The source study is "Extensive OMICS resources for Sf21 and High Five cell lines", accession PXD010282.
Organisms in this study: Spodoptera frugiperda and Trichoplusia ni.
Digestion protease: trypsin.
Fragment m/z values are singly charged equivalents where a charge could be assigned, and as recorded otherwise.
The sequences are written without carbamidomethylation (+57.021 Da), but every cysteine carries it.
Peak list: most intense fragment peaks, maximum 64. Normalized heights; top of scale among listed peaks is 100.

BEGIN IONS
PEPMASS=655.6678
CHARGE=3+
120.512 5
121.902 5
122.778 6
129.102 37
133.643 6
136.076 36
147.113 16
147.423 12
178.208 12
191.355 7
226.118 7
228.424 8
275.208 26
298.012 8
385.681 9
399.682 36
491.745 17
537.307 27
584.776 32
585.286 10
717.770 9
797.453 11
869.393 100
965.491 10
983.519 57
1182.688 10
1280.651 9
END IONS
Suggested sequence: LM(ox)DRHEALGEFIFDKK
Probability: 90%
Elemental formula: C88H137N23O26S | Theoretical neutral mass: 1963.9826 Da | Share of listed intensity explained: 68% | Backbone bonds with an ion: 7 of 15 | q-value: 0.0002 | Source protein: Ferritin heavy chain (Fer1HCH, A0A7E5WTY7) | Location: 190-205 | Order not shown by the fragments: L1-E6, G9-E10, F11-I12, F13-D14
Peak assignments: 129.102 [y1-H2O+], 147.113 [y1+], 275.208 [y2+], 399.682 [b6++], 491.745 [b8++], 537.307 [y4+], 584.776 [b10++], 797.453 [y6+], 869.393 [b7+], 983.519 [y8+]